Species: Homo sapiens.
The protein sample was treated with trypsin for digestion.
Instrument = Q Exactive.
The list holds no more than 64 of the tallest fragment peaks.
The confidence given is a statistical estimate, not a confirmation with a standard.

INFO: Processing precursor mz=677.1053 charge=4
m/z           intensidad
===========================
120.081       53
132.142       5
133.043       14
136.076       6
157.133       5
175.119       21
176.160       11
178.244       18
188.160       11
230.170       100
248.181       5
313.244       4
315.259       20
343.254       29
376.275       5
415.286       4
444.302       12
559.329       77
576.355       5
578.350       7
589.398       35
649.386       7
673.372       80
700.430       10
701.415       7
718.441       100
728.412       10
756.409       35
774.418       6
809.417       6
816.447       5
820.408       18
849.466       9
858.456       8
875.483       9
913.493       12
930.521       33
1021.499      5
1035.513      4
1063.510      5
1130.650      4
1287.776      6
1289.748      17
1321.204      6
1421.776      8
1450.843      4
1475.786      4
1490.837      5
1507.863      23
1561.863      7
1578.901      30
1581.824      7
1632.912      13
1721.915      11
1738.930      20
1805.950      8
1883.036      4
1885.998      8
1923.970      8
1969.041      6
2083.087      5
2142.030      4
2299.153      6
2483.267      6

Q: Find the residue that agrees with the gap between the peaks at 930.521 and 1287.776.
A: The separation is 357.255, consistent with lysine (K) with a TMT 6/10/11-plex tag at residue mass 357.258.

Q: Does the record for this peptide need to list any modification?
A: Yes, it is modified: a TMT 6/10/11-plex tag on the N-terminus, oxidation on M5, carbamidomethylation on C7, a TMT 6/10/11-plex tag on K11 and a TMT 6/10/11-plex tag on K16.

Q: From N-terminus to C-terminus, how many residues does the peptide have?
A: The peptide is 17 residues long.

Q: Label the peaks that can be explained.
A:
mz,ion
175.119,y1 +R
589.398,y3 +GK(tmt)
718.441,y4 +E
930.521,y6 +PD
1287.776,y7 +K(tmt)
1450.843,y8 +Y
1507.863,y9 +G
1578.901,y10 +A
1738.930,y11 +C(cam)
1885.998,y12 +F
343.254,b1 +(tmt)-I
444.302,b2 +T
559.329,b3 +D
673.372,b4 +N
820.408,b5 +M(ox)
700.430,y4-H2O
701.415,y4-NH3
816.447,y5-NH3
913.493,y6-NH3
1490.837,y9-NH3
1561.863,y10-NH3
1721.915,y11-NH3
1969.041,y13-CH4SO
2083.087,y14-CH4SO
2299.153,y16-CH4SO
756.409,b5-CH4SO
1063.510,b7-CH4SO
1923.970,b13-CH4SO
315.259,a1
415.286,internal-GK(tmt)
578.350,internal-GYK(tmt)
649.386,internal-AGYK(tmt)
120.081,imm F
133.043,imm C(cam)
136.076,imm Y
230.170,cleaved tag

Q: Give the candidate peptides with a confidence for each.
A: (tmt)-ITDNM(ox)FC(cam)AGYK(tmt)PDEGK(tmt)R
Estimated confidence: very strong, 99%
Other candidates: none close

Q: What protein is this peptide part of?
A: Prothrombin (F2, P00734), residues 544 to 560.

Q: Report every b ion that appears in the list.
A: b1, b2, b3, b4 and b5.

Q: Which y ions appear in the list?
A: y1, y3, y4, y6, y7, y8, y9, y10, y11 and y12.